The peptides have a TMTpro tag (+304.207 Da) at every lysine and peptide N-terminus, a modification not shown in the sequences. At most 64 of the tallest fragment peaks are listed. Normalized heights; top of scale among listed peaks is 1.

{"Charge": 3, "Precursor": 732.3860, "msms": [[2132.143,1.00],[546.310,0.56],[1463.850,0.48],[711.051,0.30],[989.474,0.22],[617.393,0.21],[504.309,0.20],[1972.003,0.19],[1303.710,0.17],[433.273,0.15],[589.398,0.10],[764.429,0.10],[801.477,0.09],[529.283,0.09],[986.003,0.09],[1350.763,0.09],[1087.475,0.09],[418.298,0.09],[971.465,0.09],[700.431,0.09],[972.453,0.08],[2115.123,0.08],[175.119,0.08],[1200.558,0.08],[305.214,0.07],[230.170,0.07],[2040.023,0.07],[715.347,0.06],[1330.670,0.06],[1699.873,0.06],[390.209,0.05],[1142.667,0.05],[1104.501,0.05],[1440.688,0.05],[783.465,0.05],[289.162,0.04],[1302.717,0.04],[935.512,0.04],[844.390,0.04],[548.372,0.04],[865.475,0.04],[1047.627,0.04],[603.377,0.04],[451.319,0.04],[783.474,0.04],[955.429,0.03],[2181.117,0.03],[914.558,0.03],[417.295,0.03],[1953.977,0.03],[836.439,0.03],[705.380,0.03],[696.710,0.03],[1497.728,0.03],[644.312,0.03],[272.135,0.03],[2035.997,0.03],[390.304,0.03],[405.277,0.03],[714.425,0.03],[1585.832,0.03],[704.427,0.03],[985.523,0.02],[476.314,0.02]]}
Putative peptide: QAIM(ox)TILDQEADTRNR
Estimated confidence: high, 99%
Calculated monoisotopic mass: 2194.1337 Da
Intensity explained: 49%
Backbone bonds with an ion: 10 of 15
Observed mass: 2194.136 Da
Fragment ions: y1 = 175.119; y2 = 289.162; y4 = 546.310; y8 = 989.474; y9 = 1104.501; y11 = 1330.670; b1 = 433.273; b2 = 504.309; b3 = 617.393; b4 = 764.429; b5 = 865.475; y2-NH3 = 272.135; y4-NH3 = 529.283; y5-NH3 = 644.312; y6-NH3 = 715.347; y7-NH3 = 844.390; y8-H2O = 971.465; y8-NH3 = 972.453; y9-NH3 = 1087.475; y10-NH3 = 1200.558; b4-CH4SO = 700.431; b5-CH4SO = 801.477; b6-CH4SO = 914.558; b8-CH4SO = 1142.667; b12-CH4SO = 1585.832; a1 = 405.277; a2 = 476.314; a3 = 589.398; prec-CH4SO+++ = 711.051; intact tag = 305.214

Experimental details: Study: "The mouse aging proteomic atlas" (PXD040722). Sample from Mus musculus. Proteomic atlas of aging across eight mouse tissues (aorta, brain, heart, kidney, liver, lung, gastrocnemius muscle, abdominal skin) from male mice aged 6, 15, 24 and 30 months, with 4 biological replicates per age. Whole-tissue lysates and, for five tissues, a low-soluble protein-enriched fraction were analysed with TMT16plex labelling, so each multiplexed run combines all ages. Sample details: strain: C57BL/6J; genotype: wild type; mixed in run: ages 6, 15, 24 and 30 months. The protease here was trypsin. Spectrometer: Orbitrap Fusion Lumos.